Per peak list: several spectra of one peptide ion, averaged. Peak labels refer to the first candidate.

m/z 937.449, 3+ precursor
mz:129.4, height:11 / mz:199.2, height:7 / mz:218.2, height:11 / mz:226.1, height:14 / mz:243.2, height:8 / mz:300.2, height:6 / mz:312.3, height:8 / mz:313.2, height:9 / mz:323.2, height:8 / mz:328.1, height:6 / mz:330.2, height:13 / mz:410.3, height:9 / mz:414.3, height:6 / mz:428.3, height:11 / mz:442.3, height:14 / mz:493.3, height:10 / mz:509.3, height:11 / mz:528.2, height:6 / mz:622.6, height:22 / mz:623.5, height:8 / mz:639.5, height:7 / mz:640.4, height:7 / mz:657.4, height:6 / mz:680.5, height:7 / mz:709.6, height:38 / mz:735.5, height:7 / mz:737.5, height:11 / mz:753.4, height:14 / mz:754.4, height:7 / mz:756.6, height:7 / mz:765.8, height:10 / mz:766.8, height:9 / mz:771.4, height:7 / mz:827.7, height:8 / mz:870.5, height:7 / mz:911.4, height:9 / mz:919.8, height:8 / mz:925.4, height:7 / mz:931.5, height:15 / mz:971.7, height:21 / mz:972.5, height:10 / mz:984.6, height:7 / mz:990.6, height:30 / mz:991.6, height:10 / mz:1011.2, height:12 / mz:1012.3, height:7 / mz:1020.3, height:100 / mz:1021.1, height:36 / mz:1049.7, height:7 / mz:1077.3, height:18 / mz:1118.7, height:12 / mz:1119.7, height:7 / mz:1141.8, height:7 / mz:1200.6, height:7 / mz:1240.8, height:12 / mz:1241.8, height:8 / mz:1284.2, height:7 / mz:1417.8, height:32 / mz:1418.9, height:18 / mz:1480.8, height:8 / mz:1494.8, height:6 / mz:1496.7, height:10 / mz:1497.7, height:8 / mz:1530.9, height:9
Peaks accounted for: 218.2 -> y2 | 735.5 -> y7 | 990.6 -> y10 | 1118.7 -> y11 | 1417.8 -> y14 | 709.6 -> y14^2 | 1530.9 -> y15 | 765.8 -> y15^2 | 1020.3 -> y20^2 | 243.2 -> b2 | 330.2 -> b3 | 528.2 -> b5 | 657.4 -> b6 | 771.4 -> b7 | 911.4 -> b17^2 | 226.1 -> b2-17 | 312.3 -> b3-18 | 313.2 -> b3-17 | 410.3 -> b4-17 | 640.4 -> b6-17 | 753.4 -> b7-18 | 931.5 -> parent-18^3 | 991.6 -> y10+i | 1119.7 -> y11+i | 1418.9 -> y14+i
Sequences that fit:
1) QNSPTENPPQ[Deamidated]SVLPSDKPSATSVDDAK (very likely, 85%)
Modifications: deamidation on Q10
Formula: C117H188N32O48
Explained intensity: 52%
Bonds covered: 11 of 26
Order taken from the database: Q1-N2, P4-T5, P8-V12, P14-D16, P18-A20, T21-D25, A26-K27

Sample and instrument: Biological source: Zea mays. Dissociation method: HCD. Fragments were measured at unit resolution, so match them within 0.5 m/z.